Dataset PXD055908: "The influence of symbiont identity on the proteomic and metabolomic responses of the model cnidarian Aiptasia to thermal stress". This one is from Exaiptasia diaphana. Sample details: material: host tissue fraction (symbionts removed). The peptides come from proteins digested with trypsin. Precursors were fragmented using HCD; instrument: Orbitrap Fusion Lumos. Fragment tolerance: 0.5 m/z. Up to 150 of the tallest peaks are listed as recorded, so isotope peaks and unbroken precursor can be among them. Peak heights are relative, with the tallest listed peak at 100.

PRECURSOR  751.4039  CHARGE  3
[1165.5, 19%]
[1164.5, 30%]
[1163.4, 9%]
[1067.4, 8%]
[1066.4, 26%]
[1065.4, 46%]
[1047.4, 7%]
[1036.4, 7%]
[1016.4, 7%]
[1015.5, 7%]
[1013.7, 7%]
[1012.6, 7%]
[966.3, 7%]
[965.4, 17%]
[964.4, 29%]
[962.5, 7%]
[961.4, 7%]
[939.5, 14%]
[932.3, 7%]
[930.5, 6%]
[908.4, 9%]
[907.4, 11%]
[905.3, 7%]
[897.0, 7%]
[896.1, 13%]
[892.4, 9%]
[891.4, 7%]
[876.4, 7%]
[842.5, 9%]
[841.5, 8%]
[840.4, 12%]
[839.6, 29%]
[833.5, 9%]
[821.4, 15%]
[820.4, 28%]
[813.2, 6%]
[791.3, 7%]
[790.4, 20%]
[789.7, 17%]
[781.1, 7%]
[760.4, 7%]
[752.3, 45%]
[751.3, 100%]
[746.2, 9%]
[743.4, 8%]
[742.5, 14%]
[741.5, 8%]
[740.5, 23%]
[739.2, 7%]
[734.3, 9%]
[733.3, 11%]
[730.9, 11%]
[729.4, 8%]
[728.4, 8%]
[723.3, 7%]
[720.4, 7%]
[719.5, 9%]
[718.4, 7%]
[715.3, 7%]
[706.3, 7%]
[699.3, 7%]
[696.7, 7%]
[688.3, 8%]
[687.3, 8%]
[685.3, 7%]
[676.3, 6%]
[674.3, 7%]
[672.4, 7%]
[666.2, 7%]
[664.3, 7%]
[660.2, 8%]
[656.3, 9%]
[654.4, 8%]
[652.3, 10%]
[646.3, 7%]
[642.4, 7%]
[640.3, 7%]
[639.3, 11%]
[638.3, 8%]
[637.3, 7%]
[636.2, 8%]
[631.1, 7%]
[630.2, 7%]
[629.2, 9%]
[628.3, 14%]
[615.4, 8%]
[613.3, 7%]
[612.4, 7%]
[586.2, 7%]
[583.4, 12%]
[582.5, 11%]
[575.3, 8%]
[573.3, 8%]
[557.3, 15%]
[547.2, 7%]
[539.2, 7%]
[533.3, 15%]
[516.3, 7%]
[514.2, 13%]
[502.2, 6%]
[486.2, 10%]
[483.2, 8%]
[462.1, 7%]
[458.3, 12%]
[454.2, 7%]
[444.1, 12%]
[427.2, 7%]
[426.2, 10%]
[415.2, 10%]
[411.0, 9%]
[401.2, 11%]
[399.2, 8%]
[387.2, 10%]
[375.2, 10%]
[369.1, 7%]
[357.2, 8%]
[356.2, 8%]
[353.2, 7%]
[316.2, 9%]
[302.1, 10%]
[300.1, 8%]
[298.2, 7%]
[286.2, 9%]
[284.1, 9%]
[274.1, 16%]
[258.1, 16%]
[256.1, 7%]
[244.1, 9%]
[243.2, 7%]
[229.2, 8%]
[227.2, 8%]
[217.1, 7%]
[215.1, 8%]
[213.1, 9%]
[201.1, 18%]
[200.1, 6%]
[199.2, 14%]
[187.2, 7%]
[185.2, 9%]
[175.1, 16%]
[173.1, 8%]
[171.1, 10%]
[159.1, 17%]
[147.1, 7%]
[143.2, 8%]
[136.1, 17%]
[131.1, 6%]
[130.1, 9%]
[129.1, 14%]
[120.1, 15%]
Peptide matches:
* TGDTSIVVSDIVTGSPAH(cam)GLLR (leaning, 75%)
Measured neutral mass: 2251.190 Da
Peak annotations:
y1+	175.1
y3+	401.2
y3++	201.1
y4+	458.3
y5+	652.3
y6+	723.3
y7+	820.4
y8+	907.4
y9+	964.4
y10+	1065.4
y10++	533.3
y11+	1164.5
y12++	639.3
y13++	696.7
y14++	740.5
y15++	789.7
y16++	839.6
y17++	896.1
y18++	939.5
b2+	159.1
b3+	274.1
b5+	462.1
b6+	575.3
b7+	674.3
y6-NH3+	706.3
b7-H2O+	656.3
y7+ isotope	821.4
y9+ isotope	965.4
y10+ isotope	1066.4
y11+ isotope	1165.5